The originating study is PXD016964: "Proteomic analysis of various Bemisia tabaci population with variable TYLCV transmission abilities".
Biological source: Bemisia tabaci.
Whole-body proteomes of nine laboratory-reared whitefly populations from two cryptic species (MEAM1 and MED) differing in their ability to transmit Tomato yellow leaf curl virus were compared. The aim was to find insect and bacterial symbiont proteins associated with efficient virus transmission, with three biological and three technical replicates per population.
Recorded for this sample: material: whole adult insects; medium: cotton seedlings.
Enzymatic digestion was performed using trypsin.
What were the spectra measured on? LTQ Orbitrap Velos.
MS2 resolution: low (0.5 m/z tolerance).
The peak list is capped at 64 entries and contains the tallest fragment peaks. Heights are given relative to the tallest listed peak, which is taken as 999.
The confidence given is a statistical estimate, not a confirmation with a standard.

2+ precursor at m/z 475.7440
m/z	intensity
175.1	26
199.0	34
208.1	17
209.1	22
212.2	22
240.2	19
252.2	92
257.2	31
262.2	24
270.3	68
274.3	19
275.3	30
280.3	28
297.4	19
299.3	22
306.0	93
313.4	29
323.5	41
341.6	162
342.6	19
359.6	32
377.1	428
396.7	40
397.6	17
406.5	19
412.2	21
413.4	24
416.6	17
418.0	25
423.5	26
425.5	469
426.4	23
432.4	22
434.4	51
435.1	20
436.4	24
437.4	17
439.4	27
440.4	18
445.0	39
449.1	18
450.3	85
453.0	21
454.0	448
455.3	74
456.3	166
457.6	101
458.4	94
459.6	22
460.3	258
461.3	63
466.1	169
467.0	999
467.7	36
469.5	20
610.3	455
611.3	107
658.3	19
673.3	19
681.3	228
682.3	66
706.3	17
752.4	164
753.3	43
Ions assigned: 175.1 [y1]; 199.0 [b2]; 252.2 [b3-H2O]; 262.2 [y2]; 306.0 [y5^2+]; 377.1 [y7^2+]; 425.5 [y8^2+]; 455.3 [y4-H2O]; 460.3 [b5-H2O]; 461.3 [b5-H2O isotope]; 467.0 [precursor-H2O^2+]; 610.3 [y5]; 611.3 [y5 isotope]; 681.3 [y6]; 682.3 [y6 isotope]; 752.4 [y7]; 753.3 [y7 isotope]
Candidate peptides:
- TPAAHPNSR (confident, 99%)
PTMs: none
Elemental formula: C39H63N15O13
Calculated monoisotopic mass: 949.4730 Da
Mass error: +0.5 ppm
Backbone bonds with an ion: 6 of 8
Organism: Bemisia tabaci
Neutral mass: 949.473 Da
Residues whose order the peaks leave open: H5-N7